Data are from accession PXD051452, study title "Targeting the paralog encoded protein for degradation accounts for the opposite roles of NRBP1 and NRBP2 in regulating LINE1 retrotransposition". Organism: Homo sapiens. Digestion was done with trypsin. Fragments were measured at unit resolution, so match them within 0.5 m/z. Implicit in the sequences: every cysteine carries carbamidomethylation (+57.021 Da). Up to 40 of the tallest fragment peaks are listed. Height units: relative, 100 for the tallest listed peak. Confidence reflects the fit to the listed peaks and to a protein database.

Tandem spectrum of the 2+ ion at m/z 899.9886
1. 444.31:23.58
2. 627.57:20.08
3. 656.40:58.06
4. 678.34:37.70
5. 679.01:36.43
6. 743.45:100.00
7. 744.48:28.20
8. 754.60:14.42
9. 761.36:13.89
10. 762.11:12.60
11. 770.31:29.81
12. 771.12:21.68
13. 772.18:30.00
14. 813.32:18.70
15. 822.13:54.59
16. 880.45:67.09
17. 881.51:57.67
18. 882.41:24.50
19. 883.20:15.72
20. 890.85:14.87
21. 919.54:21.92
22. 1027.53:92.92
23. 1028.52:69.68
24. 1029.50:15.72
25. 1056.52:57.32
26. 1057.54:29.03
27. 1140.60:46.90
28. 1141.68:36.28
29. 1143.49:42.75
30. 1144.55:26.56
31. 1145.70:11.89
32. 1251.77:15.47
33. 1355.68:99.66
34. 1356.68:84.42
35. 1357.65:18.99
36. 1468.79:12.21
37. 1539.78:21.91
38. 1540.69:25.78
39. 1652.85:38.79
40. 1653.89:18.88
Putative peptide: no peptide assigned
Neutral mass: 1797.963 Da